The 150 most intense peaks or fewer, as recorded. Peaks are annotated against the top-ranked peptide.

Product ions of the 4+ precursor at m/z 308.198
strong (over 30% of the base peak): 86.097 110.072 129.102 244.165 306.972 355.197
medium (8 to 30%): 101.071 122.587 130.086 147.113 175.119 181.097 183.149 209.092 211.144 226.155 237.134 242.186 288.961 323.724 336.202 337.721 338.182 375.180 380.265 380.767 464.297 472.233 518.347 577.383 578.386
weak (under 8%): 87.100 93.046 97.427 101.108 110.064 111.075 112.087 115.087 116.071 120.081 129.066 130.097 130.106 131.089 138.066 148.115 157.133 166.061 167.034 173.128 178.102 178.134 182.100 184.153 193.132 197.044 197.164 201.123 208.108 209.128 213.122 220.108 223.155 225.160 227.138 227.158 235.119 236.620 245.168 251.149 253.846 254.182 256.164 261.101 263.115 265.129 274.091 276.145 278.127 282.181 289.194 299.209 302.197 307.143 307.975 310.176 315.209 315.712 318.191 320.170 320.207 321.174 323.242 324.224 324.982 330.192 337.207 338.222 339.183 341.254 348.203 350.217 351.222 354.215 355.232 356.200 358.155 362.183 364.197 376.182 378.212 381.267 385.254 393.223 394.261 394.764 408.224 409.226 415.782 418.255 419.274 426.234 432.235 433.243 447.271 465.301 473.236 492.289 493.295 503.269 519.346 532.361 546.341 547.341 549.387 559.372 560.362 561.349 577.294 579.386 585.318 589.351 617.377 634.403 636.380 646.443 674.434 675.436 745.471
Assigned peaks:
- y(1)-H2O, 129.10
- imm(L/I), 86.10
- imm(H), 110.07
- y(2), 244.17
- y(3)-NH3, 355.20
- y(1), 147.11
- b(5), 577.38
- y(1)-NH3, 130.09
- int. VVH, 336.20
- imm(Q), 101.07
- b(5)+i, 578.39
- int. KVVH, 464.30
- b(6)(2+), 337.72
- y(2)-H2O, 226.16
- b(2), 242.19
- y(2)(2+), 122.59
- y(1)-H2O+i, 130.11
- y(3)-NH3+i, 356.20
- int. PLA, 282.18
- b(5)(2+), 289.19
- b(7)(2+), 394.26
- a(5), 549.39
- y(2)+i, 245.17
- imm(K), 101.11
- int. VHPL, 447.27
- int. VVH+i, 337.21
- b(6)(2+)+i, 338.22
- imm(L/I)+i, 87.10
- b(6), 674.43
- b(7)(2+)+i, 394.76
- b(5)-H2O, 559.37
- b(3), 341.25
- int. KVVH+i, 465.30
- imm(H)+i, 111.08
- y(3)-NH3(2+), 178.10
- y(2)-NH3, 227.14
- y(1)+i, 148.12
- a(6), 646.44
- b(7)-H2O(2+), 385.25
- y(4)-NH3, 426.23
- y(1)-NH3+i, 131.09
- b(5)(3+), 193.13
- b(2)-NH3, 225.16
- int. HPL, 348.20
- b(6)+i, 675.44
- b(5)+2i, 579.39
- y(2)-H2O+i, 227.16
- y(3)-H2O, 354.22
- b(3)-H2O, 323.24
Putative peptide: LKVVHPLAQPK [0.99]
Modifications: none | Formula: C58H100N16O13 | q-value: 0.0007 | Species: Homo sapiens | Peptide ends: one end was not made by the enzyme

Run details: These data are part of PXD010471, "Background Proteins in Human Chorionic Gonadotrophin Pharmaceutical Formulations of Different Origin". Sample from Homo sapiens. Proteins were digested with trypsin. The instrument in this experiment was Q Exactive; ions were fragmented by HCD.